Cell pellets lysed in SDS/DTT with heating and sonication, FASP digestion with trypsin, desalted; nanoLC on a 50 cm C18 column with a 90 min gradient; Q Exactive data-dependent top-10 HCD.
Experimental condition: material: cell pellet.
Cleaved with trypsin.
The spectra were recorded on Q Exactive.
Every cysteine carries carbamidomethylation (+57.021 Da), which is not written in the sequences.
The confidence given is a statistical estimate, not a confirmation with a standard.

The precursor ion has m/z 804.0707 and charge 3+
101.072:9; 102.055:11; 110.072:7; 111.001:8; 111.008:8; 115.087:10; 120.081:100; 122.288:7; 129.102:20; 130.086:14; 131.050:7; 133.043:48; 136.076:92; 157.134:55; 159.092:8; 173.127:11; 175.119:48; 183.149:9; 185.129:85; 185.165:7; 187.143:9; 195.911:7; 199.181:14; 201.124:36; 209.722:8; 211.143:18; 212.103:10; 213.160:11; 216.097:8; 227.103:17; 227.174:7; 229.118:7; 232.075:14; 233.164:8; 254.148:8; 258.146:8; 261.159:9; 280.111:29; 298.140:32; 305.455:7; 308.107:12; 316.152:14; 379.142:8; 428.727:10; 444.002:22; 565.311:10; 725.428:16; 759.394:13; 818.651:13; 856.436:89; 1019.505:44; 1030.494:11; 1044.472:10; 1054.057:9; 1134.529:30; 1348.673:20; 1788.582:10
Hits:
1. LAACFLDSLATLDYPGHGYGIR (confidence 0.90)
Elemental formula: C109H164N28O32S
Calculated monoisotopic mass: 2409.1787 Da
Error: +4.8 ppm
Share of listed intensity explained: 71%
Bond coverage: 8 of 21
Neutral mass: 2409.190 Da
Order not fixed by the main ion series: L1-A2, A3-A10, T11-L12, G16-H17, G18-I21
Ion assignments: H immonium = 110.07 | F immonium = 120.08 | C(cam) immonium = 133.04 | Y immonium = 136.08 | a2 = 157.13 | SL-CO internal = 173.13 | y1 = 175.12 | b2 = 185.13 | SL internal = 201.12 | LD internal = 229.12 | AC internal = 232.08 | FL-CO internal = 233.16 | FL internal = 261.16 | CF-CO internal = 280.11 | LDS-H2O internal = 298.14 | CF internal = 308.11 | LDS internal = 316.15 | ACF internal = 379.14 | y8++ = 428.73 | y5 = 565.31 | y7 = 759.39 | y8 = 856.44 | y9 = 1019.51 | y10 = 1134.53 | y12 = 1348.67